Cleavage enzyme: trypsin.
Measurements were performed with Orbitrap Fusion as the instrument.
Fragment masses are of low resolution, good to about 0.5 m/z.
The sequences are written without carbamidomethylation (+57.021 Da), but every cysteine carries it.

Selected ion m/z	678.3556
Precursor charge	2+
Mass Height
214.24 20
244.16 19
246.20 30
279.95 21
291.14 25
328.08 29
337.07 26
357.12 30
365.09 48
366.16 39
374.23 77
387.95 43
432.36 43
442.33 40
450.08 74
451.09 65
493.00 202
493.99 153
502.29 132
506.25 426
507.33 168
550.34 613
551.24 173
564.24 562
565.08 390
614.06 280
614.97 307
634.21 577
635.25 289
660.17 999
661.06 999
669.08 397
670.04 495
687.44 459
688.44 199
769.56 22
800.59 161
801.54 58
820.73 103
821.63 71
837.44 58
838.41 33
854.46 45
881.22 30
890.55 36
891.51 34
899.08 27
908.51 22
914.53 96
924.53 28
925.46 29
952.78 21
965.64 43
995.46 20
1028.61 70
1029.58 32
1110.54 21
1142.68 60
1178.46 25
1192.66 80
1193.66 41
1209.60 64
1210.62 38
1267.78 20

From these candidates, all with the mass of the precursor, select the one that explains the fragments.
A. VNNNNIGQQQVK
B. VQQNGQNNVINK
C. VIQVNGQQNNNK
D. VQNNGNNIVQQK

VNNNNIGQQQVK, listed as A. The b and y ion matches total 15 for A, 4 for B, 1 for C and 8 for D.

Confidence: secure, 99%
Peak annotations:
y6 687.44
parent-18^2 669.08
y6+i 688.44
y7 800.59
y4 502.29
y8 914.53
b11-17 1192.66
y3 374.23
y9 1028.61
b11 1209.60
y10 1142.68
b8-17 837.44
y7+i 801.54
b8 854.46
b11-17+i 1193.66
b4 442.33
b11+i 1210.62
b8-17+i 838.41
y9+i 1029.58
y2 246.20
b3 328.08
b10 1110.54
b2 214.24